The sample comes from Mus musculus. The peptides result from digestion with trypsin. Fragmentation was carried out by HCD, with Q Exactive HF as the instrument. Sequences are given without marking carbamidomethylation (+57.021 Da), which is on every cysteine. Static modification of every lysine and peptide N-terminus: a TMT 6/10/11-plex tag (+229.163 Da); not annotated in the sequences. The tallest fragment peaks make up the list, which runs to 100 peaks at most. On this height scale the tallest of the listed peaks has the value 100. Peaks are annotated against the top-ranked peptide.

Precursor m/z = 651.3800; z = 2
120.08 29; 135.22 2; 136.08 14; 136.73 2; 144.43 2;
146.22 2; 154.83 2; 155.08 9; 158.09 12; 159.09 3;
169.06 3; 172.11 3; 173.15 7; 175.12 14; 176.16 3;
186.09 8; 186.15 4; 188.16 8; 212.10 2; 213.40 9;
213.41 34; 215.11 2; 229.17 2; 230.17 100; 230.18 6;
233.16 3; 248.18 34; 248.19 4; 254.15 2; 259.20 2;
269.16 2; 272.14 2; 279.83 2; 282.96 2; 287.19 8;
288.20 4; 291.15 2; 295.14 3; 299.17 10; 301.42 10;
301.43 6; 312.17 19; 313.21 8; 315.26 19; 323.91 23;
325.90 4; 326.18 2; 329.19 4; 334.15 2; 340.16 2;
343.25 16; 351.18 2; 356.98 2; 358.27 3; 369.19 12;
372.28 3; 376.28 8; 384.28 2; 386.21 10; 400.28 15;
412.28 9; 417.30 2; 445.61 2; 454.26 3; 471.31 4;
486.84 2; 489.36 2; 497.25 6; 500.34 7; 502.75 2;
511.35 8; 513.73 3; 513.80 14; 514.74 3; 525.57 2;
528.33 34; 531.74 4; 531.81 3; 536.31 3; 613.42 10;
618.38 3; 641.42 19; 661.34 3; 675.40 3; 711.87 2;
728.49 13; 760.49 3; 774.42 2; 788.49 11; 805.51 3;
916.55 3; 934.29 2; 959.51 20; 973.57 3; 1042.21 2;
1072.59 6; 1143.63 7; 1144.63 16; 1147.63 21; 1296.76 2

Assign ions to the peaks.
175.12 is y1 | 329.19 is y3 | 386.21 is y4 | 661.34 is y6 | 774.42 is y7 | 959.51 is y9 | 343.25 is b1 | 400.28 is b2 | 528.33 is b3 | 641.42 is b4 | 788.49 is b5 | 916.55 is b6 | 973.57 is b7 | 158.09 is y1-NH3 | 215.11 is y2-NH3 | 312.17 is y3-NH3 | 369.19 is y4-NH3 | 497.25 is y5-NH3 | 315.26 is a1 | 372.28 is a2 | 500.34 is a3 | 613.42 is a4 | 760.49 is a5 | 212.10 is int. GPG | 299.17 is int. GQL | 340.16 is int. QGPG | 120.08 is immonium F | 230.17 is tag ion

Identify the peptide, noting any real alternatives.
LGQLFQGPGR
ID confidence: secure
Other possibilities: none found

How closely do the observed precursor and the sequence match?
Against the calculated m/z of 651.3800, the error is 0.0 ppm.